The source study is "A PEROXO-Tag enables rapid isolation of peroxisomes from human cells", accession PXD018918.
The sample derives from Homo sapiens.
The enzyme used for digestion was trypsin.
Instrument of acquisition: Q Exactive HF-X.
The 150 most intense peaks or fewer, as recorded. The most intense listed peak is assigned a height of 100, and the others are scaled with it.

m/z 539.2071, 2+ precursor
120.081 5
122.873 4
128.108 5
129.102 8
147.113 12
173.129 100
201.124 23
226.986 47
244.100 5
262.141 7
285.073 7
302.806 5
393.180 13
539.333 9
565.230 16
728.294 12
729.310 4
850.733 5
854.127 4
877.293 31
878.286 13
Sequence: SLC[Methylthio]YGDMDK [confident]
Formula: C43H68N10O16S3
Monoisotopic mass: 1076.3977 Da
Precursor error: +1.8 ppm
Bonds covered: 6 of 8
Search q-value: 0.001
Protein match: Copine-3 (CPNE3, O75131)
Position in protein: 200-208
Neutral mass: 1076.400 Da
Peptide ends: one end was not made by the enzyme
Order not shown by the fragments: S1-L2, G5-D6
Labelled peaks: 173.129 (a2); 877.293 (y7); 201.124 (b2); 565.230 (y5); 393.180 (y3); 728.294 (y6); 147.113 (y1); 129.102 (y1-H2O); 262.141 (y2)